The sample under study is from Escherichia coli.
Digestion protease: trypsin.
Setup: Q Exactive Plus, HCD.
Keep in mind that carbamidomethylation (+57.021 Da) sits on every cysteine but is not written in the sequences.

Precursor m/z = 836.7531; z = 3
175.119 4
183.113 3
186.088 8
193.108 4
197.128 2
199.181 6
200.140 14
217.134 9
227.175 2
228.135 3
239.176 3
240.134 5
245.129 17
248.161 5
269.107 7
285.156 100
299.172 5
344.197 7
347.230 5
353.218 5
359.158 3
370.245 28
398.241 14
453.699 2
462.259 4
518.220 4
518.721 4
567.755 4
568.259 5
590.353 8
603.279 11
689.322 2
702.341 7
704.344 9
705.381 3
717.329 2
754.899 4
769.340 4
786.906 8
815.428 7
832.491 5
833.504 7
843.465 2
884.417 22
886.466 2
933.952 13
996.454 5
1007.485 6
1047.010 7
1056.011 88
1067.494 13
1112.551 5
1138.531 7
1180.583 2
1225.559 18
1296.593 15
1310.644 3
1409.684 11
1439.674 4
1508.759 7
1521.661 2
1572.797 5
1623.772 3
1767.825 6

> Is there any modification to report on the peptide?
The answer is no.

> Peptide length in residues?
The peptide has 24 residues.

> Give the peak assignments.
b3 285.156, y20++ 1056.011, a4 370.245, y17++ 884.417, y11 1225.559, internal PF 245.129, y12 1296.593, internal NL-CO 200.140, b4 398.241, y18++ 933.952, y9 1067.494, y13 1409.684, internal PFVGSD 603.279, internal PF-CO 217.134, y5 590.353, internal AN 186.088, internal PFV 344.197, y14 1508.759, y10 1138.531, y20-H2O++ 1047.010, y19++ 1007.485, y17 1767.825, y8 996.454, y3 347.230, y2 248.161, y21++ 1112.551, internal ANL 299.172, y4 462.259, y6 705.381, internal DKD 359.158, y15 1623.772, internal NL 228.135

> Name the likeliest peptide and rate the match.
- VANLPFVGSDVLASAACMDKDVTK: 99%

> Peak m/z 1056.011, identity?
At m/z 1056.011: y20++, corresponding to the last 20 residues (PFVGSDVLASAACMDKDVTK), charge 2+.